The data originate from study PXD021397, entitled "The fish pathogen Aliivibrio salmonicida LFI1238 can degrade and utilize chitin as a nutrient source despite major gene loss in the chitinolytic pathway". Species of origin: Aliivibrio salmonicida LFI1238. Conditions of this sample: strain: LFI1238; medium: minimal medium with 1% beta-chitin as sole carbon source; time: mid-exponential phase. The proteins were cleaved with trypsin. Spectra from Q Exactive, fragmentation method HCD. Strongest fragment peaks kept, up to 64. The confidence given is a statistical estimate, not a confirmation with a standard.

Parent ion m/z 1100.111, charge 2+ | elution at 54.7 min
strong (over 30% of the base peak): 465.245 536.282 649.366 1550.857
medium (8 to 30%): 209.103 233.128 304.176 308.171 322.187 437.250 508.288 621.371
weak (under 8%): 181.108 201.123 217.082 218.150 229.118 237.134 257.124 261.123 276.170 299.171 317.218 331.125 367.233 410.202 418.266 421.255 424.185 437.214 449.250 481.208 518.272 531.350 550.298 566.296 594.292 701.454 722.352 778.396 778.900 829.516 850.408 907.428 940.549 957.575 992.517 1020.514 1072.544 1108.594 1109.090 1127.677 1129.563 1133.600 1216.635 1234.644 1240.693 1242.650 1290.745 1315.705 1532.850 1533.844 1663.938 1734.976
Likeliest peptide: DLVHAIPYYGIQQGLLTVAK
Assignment confidence: 0.99
Modifications: none | Chemical formula: C103H163N25O28 | Matched intensity: 85% | Backbone bonds with an ion: 15 of 19 | From protein: Aconitate hydratase B (acnB, B6EL27) | Order taken from the database: D1-L2, V3-H4, P7-Y8, A19-K20
Annotation:
536.282 b_5
1550.857 y_14
465.245 b_4
649.366 b_6
209.103 internal HA
508.288 a_5
322.187 internal HAI
621.371 a_6
308.171 internal VHA
437.250 a_4
233.128 internal PY-CO
229.118 b_2
1663.938 y_15
218.150 y_2
201.123 a_2
418.266 y_4
701.454 y_7
261.123 internal PY
531.350 y_5
778.900 b_14++ iso1
237.134 internal VH
594.292 internal PYYGI
722.352 internal PYYGIQ
1127.677 y_11
1734.976 y_16
421.255 internal LVHA
778.396 b_14++
317.218 y_3
1290.745 y_12
1533.844 y_14-H2O iso1
481.208 internal PYYG
181.108 internal HA-CO
957.575 y_9
1242.650 b_11
829.516 y_8
299.171 internal GIQ
518.272 b_5-H2O
1129.563 b_10
1072.544 b_9
257.124 internal QQ
424.185 internal PYY
940.549 y_9-NH3
1532.850 y_14-H2O